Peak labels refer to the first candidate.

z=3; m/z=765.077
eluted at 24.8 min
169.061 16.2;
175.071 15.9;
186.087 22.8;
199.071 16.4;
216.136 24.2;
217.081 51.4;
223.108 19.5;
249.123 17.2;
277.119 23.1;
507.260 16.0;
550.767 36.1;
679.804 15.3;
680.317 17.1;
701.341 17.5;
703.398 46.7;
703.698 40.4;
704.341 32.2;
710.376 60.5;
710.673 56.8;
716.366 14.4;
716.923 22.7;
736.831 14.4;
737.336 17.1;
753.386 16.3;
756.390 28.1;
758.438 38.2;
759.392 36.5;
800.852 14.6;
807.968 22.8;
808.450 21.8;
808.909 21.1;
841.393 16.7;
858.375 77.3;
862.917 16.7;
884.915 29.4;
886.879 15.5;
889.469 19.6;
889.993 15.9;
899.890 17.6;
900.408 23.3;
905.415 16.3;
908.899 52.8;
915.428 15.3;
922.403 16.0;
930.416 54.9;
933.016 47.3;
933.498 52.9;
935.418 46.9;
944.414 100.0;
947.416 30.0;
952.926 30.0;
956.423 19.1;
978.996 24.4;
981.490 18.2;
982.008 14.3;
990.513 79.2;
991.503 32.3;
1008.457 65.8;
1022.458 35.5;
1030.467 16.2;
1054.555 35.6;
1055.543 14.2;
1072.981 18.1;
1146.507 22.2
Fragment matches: y14 2+ at 758.438 | y15 2+ +V at 807.968 | y17 2+ +SY at 933.016 | y18 2+ +D at 990.513 | y19 2+ +K at 1054.555 | b2 +GQ at 186.087 | y18-NH3 2+ at 982.008 | b2-NH3 at 169.061 | precursor-NH3 3+ at 759.392
Top candidate: GQKDSYVGDEAQSKRGILTLK, highly likely
PTMs: none; Molecular formula: C98H165N29O34

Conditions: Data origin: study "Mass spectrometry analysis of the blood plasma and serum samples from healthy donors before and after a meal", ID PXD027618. Material from Homo sapiens was analysed. Conditions of this sample: material: blood serum; clinical group: healthy; extract: endogenous peptides (below 10 kDa ultrafiltrate, C18 desalted). Digestion enzyme: none used. What were the spectra measured on? Q Exactive HF.